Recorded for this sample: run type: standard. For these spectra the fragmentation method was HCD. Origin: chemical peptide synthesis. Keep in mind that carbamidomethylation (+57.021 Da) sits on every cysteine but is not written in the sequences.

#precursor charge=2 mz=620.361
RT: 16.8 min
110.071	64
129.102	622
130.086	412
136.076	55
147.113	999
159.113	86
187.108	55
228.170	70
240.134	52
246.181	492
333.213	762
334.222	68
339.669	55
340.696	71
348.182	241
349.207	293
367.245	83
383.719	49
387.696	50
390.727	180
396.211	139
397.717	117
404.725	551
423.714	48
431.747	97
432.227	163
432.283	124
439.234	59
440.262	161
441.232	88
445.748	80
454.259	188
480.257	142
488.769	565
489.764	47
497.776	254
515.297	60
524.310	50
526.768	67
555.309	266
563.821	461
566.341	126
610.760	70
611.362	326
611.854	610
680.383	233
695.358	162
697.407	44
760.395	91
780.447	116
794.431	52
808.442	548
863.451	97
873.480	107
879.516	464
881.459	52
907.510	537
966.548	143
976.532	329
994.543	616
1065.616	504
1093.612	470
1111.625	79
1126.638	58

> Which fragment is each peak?
147.11 y1 +K
246.18 y2 +V
333.21 y3 +S
432.28 y4 +V
873.48 y8
515.30 y9(2+) +R
1126.64 y10 +P
563.82 y10(2+)
367.25 b3 +IPR
566.34 b5 +AQ
680.38 b6 +N
340.70 b6(2+)
808.44 b7 +Q
404.73 b7(2+)
907.51 b8 +V
454.26 b8(2+)
994.54 b9 +S
497.78 b9(2+)
1093.61 b10 +V
129.10 y1-H2O
130.09 y1-NH3
228.17 y2-H2O
555.31 y10-NH3(2+)
396.21 b7-NH3(2+)
445.75 b8-NH3(2+)
976.53 b9-H2O
488.77 b9-H2O(2+)
780.45 a7
879.52 a8
966.55 a9
1065.62 a10
611.36 p-H2O(2+)
611.85 p-NH3(2+)
159.11 internal-VS-CO
187.11 internal-VS
695.36 internal-PRAQNQ

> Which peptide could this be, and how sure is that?
IPRAQNQVSVK (0.99)

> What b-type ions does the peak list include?
b3, b5, b6, b7, b8, b9 and b10.

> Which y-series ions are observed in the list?
y1, y2, y3, y4, y8, y9 and y10.

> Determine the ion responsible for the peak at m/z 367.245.
The signal at m/z 367.245 is annotated b3: the first 3 residues (IPR), charge 1+.

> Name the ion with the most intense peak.
The peak at m/z 147.113 is assigned to y1, which represents the last residue (K), charge 1+.